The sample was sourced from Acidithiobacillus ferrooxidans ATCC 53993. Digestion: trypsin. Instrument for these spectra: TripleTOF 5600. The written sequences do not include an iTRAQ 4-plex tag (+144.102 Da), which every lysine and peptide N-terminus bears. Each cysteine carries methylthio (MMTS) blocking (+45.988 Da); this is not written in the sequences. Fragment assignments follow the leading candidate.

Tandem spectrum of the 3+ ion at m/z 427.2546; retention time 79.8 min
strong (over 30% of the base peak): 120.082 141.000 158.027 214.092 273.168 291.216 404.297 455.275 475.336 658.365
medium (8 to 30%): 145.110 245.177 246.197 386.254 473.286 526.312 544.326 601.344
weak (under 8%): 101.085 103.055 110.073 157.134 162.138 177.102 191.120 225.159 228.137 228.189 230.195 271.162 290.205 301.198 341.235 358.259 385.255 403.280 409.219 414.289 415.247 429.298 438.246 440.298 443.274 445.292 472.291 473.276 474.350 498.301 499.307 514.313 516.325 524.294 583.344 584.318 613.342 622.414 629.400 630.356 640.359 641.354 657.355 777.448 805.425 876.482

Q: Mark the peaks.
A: 291.216: y1 +K; 404.297: y2 +L; 475.336: y3 +A; 622.414: y4 +F; 273.168: b1 +Q; 386.254: b2 +L; 473.286: b3 +S; 544.326: b4 +A; 601.344: b5 +G; 658.365: b6 +G; 805.425: b7 +F; 876.482: b8 +A; 455.275: b3-H2O; 526.312: b4-H2O; 584.318: b5-NH3; 640.359: b6-H2O; 245.177: a1; 358.259: a2; 445.292: a3; 516.325: a4; 120.082: immonium F; 145.110: cleaved tag

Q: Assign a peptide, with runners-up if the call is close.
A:
  QLSAGGFALK - 0.99

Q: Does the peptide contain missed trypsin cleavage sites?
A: The peptide contains none.

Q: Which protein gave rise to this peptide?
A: FmdB family transcriptional regulator (A4H96_05885, A0A179BJ40), residues 40 to 49 (other genes whose proteins hold it: 1).

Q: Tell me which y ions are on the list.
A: y1, y2, y3 and y4.